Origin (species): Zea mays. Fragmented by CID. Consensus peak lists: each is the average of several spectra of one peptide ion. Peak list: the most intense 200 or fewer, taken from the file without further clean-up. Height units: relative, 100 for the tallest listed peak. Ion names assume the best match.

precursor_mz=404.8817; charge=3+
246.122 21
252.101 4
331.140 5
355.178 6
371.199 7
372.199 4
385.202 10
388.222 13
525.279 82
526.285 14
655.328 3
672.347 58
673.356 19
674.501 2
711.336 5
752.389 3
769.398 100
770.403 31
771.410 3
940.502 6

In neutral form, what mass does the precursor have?
With 1.00728 as the proton mass, (m/z − 1.00728) × 3 = 1211.623 Da.

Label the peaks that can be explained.
* 388.222 = y3
* 525.279 = y4
* 672.347 = y5
* 769.398 = y6
* 385.202 = y6^2+
* 331.140 = b3
* 371.199 = y3-NH3
* 246.122 = a2
* 252.101 = HN internal
* 526.285 = y4 isotope
* 673.356 = y5 isotope
* 770.403 = y6 isotope
* 771.410 = y6 2nd isotope

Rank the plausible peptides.
C[+57.0215]LGIPFHNVR (secure)

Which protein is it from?
Indole-3-acetaldehyde oxidase (AO1, O23887), residues 800 to 809.

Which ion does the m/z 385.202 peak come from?
m/z 385.202: y6^2+, the last 6 residues (PFHNVR), charge 2+.

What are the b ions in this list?
b3.